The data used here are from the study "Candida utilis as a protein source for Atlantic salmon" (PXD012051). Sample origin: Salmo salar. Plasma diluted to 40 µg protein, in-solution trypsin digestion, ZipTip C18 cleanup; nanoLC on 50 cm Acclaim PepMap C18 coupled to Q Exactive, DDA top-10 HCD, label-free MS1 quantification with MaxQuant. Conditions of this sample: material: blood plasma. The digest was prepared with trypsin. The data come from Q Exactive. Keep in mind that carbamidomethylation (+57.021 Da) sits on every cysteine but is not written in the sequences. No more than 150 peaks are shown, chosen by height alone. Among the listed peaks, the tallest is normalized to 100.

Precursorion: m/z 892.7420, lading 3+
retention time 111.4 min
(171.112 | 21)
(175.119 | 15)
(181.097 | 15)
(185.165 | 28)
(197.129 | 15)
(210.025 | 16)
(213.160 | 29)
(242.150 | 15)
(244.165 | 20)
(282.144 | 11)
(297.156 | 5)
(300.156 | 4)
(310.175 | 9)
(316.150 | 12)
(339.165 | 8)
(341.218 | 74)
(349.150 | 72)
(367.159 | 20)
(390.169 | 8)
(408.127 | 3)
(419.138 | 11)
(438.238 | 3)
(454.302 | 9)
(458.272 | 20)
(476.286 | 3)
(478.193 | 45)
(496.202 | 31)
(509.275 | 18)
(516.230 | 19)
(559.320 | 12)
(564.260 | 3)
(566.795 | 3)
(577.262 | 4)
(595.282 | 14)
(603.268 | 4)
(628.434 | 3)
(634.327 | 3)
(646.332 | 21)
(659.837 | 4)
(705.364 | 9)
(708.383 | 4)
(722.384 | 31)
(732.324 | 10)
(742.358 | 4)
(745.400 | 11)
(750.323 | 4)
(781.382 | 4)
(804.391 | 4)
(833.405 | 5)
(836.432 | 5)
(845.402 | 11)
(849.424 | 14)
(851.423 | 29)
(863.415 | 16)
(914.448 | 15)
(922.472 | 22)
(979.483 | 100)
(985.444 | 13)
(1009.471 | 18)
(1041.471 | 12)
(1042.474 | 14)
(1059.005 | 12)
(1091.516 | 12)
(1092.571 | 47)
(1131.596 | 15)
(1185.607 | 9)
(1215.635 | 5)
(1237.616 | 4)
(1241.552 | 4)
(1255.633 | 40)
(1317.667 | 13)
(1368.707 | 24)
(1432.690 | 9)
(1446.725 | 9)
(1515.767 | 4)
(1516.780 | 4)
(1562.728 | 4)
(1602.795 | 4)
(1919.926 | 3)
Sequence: [-17.0265]-QGPTEVLM[+15.9949]EMEDWSGNKVHAQYK [low] / [-17.0265]-QGPTEVLMEM[+15.9949]EDWSGNKVHAQYK [low]
Neutral mass: 2675.204 Da
Interpreted peaks (top candidate):
b4-H2O+ 349.150
b5-H2O+ 478.193
b5+ 496.202
y5+ 646.332
b4+ 367.159
y17-CH4SO++ 1009.471
y4+ 509.275
y10+ 1131.596
b6+ 595.282
y11+ 1317.667
y17++ 1041.471
y6+ 745.400
y2+ 310.175
y12+ 1432.690
a4+ 339.165
int. LM[+15.9949]E 390.169
y13++ 781.382
b6-H2O+ 577.262
y3+ 438.238
int. M[+15.9949]EM 408.127